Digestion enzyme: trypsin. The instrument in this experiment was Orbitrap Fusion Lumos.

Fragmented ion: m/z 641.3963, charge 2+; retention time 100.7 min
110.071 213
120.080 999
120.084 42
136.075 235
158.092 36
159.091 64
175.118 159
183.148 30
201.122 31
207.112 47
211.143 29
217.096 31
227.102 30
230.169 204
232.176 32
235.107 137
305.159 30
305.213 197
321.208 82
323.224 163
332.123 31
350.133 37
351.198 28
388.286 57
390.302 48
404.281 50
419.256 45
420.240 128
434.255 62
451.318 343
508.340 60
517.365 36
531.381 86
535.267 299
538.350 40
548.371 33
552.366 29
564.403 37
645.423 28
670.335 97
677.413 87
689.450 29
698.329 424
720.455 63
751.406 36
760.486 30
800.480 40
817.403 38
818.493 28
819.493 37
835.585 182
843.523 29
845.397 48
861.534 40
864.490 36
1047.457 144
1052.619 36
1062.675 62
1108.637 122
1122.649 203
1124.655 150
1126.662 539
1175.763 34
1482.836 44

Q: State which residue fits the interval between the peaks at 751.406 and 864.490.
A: The interval measures 113.084 and matches leucine or isoleucine (L/I), residue mass 113.084.

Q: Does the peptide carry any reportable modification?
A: Yes, modified as follows: a TMTpro tag on the N-terminus.

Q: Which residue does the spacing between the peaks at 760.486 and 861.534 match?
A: Gap 101.048: threonine (T), residue mass 101.048.

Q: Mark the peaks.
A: y1 +R at 175.118, y7 at 751.406, y8 +L at 864.490, b2 +(tmtpro)-LL at 531.381, b4 +SA at 689.450, b5 +A at 760.486, b6 +T at 861.534, y1-NH3 at 158.092, y2-NH3 at 305.159, b6-H2O at 843.523, a1 at 390.302, immonium F at 120.080, tag ion at 305.213

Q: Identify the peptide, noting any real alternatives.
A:
1. (tmtpro)-LLSAATVFR: firm

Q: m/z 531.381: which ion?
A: Peak m/z 531.381 -> b2: the first 2 residues (LL), charge 1+.